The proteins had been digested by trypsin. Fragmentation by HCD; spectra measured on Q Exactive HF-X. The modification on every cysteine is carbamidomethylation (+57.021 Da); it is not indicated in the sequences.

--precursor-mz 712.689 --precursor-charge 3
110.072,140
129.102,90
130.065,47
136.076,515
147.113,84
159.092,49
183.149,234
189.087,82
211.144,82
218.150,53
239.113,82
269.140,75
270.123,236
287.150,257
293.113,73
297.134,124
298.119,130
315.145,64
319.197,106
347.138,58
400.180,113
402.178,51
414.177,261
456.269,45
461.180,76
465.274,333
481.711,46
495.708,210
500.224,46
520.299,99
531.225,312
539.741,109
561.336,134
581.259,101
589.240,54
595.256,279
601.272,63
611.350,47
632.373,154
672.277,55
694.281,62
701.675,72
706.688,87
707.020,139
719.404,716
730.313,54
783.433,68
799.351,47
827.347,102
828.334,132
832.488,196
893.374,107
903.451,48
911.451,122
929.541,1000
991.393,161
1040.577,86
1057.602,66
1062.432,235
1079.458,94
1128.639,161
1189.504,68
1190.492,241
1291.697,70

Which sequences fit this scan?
{"QWYETHYAQPLSAK[GG]TAK": "99%"}

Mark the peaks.
147.113 (y1); 218.150 (y2); 319.197 (y3); 561.336 (y4); 632.373 (y5); 719.404 (y6); 832.488 (y7); 929.541 (y8); 465.274 (y8(2+)); 1057.602 (y9); 1128.639 (y10); 1291.697 (y11); 911.451 (y15(2+)); 315.145 (b2); 1079.458 (b8); 129.102 (y1-18); 456.269 (y8-18(2+)); 1040.577 (y9-17); 520.299 (y9-18(2+)); 297.134 (b2-18); 298.119 (b2-17); 461.180 (b3-17); 589.240 (b4-18); 827.347 (b6-18); 828.334 (b6-17); 414.177 (b6-18(2+)); 991.393 (b7-17); 495.708 (b7-18(2+)); 1062.432 (b8-17); 531.225 (b8-18(2+)); 1189.504 (b9-18); 1190.492 (b9-17); 595.256 (b9-18(2+)); 287.150 (a2); 706.688 (prec-18(3+)); 183.149 (int PL-28); 211.144 (int PL); 239.113 (int TH); 293.113 (int YE); 402.178 (int THY); 500.224 (int HYAQ); 611.350 (int PLSAK[GG]); 110.072 (imm. H); 136.076 (imm. Y); 159.092 (imm. W); 707.020 (prec-18(3+) isotope)

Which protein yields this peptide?
40S ribosomal protein S8 (A0A0F7SIM7), residues 111 to 127.

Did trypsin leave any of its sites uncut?
No site was missed.